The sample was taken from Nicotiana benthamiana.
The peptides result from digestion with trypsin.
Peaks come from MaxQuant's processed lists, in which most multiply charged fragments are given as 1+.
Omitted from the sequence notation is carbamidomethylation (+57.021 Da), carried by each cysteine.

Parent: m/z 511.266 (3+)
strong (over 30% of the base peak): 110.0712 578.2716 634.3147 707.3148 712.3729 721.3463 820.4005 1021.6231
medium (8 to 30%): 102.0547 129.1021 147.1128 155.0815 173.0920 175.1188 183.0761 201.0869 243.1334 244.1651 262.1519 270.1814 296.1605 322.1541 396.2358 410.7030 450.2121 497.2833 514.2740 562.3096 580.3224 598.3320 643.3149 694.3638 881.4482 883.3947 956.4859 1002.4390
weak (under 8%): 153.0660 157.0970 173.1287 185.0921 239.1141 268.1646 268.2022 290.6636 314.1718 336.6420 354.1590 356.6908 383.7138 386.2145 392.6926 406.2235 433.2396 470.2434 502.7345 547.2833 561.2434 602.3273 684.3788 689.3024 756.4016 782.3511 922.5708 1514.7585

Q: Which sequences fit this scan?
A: RPAATTNVSSNNATK
P(correct): 99%

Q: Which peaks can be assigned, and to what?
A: y_1-H2O = 129.1021 | y_1 = 147.1128 | b_6-H2O²⁺ = 290.6636 | b_7²⁺ = 356.6908 | b_4 = 396.2358 | b_8²⁺ = 406.2235 | y_4 = 433.2396 | b_5 = 497.2833 | y_5 = 547.2833 | b_6-H2O = 580.3224 | b_6 = 598.3320 | y_6 = 634.3147 | a_7 = 684.3788 | b_7-H2O = 694.3638 | b_7 = 712.3729 | y_7 = 721.3463 | b_9-NH3 = 881.4482

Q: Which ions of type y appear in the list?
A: y1, y4, y5, y6 and y7.

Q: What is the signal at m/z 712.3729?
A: The signal at m/z 712.3729 is annotated b_7: the first 7 residues (RPAATTN), charge 1+.

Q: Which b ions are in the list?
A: b4, b5, b6, b7 and b8.